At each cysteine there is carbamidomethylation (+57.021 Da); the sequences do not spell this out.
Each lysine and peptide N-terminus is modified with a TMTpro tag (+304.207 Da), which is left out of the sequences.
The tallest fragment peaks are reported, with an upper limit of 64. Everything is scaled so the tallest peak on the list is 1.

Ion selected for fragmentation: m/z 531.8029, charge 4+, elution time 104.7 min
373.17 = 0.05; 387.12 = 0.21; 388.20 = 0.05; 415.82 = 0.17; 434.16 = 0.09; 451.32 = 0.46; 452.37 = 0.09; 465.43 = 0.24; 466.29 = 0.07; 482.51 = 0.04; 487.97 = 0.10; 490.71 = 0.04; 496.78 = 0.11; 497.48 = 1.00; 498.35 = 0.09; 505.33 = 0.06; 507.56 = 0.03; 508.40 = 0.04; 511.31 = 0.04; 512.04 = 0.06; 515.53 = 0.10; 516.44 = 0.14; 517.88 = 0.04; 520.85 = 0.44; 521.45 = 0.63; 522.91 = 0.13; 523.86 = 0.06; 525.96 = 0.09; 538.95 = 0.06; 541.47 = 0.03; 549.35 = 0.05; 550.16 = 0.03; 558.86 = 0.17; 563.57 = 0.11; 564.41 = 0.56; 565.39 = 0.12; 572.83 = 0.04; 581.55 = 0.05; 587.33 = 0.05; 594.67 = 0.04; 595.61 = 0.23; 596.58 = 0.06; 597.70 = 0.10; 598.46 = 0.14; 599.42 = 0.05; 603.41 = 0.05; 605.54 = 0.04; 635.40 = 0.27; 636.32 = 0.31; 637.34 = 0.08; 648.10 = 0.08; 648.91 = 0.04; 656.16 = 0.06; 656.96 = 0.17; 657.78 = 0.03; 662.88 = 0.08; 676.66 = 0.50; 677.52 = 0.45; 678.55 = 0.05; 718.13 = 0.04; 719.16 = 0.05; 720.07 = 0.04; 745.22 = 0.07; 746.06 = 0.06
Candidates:
  EAMHGVFLYHAIK 0.99
Modifications: only the fixed ones
Molecular formula: C87[13C]14H156N20[15N]4O23S
Monoisotopic mass: 2123.1847 Da
Mass error: -1.0 ppm
Matched intensity: 39%
Bond coverage: 9 of 12
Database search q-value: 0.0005
Protein match: Methionine synthase (MTR, Q99707)
Protein positions: 592-604
Protein's organism: Homo sapiens
Measured neutral mass: 2123.182 Da
Order not fixed by the main ion series: H4-G5, F7-L8, Y9-H10
What each peak is: 387.12 b4 2+ or y4 2+; 415.82 b5 2+; 434.16 b1; 451.32 y1; 452.37 y1 isotope; 465.43 b6 2+; 505.33 b2; 564.41 y2; 565.39 y2 isotope; 595.61 b8 2+; 598.46 y7 2+; 635.40 y3; 636.32 b3; 637.34 b3 isotope; 676.66 y9 2+ or b9 2+

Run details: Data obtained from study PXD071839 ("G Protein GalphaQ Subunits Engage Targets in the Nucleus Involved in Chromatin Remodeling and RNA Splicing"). Taxonomy: Homo sapiens. Sample conditions: strain: HEK293A; material: cells; extract: streptavidin pulldown of biotinylated proteins; multiplexed conditions: Galphaq(Q209L)-TurboID, Galphaq(wild type)-TurboID, TurboID-CaaX control. The peptides come from proteins digested with trypsin. Spectra from Orbitrap Fusion, fragmentation method CID. Fragment m/z values are accurate only to about 0.5.